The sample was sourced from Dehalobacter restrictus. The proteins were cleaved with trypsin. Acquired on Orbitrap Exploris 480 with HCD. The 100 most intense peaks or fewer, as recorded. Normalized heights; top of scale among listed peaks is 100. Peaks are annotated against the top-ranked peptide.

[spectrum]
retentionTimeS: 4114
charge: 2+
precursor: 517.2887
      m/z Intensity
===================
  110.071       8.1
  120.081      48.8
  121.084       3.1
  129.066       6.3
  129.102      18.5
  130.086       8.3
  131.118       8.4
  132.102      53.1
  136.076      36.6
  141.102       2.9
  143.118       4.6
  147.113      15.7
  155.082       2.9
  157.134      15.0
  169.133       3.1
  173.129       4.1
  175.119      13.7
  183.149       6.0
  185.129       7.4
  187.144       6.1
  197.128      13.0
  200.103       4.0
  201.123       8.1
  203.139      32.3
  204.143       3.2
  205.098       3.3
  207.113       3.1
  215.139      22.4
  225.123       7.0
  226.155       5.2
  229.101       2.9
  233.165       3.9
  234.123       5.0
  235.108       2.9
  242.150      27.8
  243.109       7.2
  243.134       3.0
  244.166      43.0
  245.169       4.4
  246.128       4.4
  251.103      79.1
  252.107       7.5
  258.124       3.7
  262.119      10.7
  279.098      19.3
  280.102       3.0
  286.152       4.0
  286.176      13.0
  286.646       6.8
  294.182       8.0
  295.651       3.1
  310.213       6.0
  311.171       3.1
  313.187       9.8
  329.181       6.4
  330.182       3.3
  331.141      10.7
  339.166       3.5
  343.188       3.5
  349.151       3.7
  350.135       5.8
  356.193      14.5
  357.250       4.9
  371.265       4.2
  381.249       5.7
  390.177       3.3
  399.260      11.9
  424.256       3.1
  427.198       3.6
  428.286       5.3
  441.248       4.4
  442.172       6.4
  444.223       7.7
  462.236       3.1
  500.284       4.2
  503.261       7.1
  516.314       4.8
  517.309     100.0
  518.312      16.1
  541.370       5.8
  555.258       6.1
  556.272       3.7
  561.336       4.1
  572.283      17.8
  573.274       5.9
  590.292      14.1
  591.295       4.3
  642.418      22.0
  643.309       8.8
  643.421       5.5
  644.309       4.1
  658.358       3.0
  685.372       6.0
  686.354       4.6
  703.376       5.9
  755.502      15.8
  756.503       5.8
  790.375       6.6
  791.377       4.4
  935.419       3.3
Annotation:
y1 +I: 132.102
y2 +A: 203.139
b2 +LQ: 242.150
b3 +N: 356.193
b4 +F: 503.261
b5 +S: 590.292
b6 +L: 703.376
y2-H2O: 185.129
y3-H2O: 313.187
b2-NH3: 225.123
b3-NH3: 339.166
b5-H2O: 572.283
b6-H2O: 685.372
b6-NH3: 686.354
int(SLQ-H2O): 311.171
int(SLQ): 329.181
int(NFS-H2O): 331.141
int(NFS): 349.151
int(QNF): 390.177
int(NFSL): 462.236
imm(F): 120.081
imm(F) iso1: 121.084
y2 iso1: 204.143
int(SLQ) iso1: 330.182
b5 iso1: 591.295
Best hit: LQNFSLQAI [99%]
Modifications: none
Calculated monoisotopic mass: 1032.5604 Da
Precursor mass error: +2.4 ppm
Protein match: 2-isopropylmalate synthase (leuA, A0A857DJY6)
Observed mass: 1032.563 Da